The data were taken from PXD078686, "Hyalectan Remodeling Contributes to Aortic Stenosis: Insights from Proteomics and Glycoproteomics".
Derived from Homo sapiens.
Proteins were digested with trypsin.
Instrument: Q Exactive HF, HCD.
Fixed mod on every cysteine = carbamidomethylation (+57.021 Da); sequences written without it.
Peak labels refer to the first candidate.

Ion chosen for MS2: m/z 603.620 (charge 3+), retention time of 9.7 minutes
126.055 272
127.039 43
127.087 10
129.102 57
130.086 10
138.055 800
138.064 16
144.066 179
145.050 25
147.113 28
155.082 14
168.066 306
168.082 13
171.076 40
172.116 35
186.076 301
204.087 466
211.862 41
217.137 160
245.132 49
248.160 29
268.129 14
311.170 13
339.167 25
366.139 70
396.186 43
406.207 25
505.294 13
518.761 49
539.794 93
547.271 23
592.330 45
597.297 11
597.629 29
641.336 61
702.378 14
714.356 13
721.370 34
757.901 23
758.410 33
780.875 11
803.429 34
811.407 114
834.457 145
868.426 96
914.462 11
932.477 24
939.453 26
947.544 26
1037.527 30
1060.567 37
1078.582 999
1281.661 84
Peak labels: 129.102 = y1-H2O, 130.086 = y1-NH3, 138.055 = oxonium HexNAc fragment, 144.066 = oxonium HexNAc fragment, 147.113 = y1, 168.066 = oxonium HexNAc-2H2O, 186.076 = oxonium HexNAc-H2O, 204.087 = oxonium HexNAc, 217.137 = a2, 245.132 = b2, 366.139 = oxonium HexHexNAc, 505.294 = y4, 539.794 = Y0++, 592.330 = y5, 641.336 = Y1++, 702.378 = b6, 721.370 = y6, 803.429 = b7, 834.457 = y7, 914.462 = b8-H2O, 932.477 = b8, 947.544 = y8, 1078.582 = Y0, 1281.661 = Y1
Shortlist:
1. MILESKTEK, carrying O-linked sugar of composition HexNAc2Hex2 (+730.264 Da) at an undetermined site (90%)
Measured neutral mass: 1807.838 Da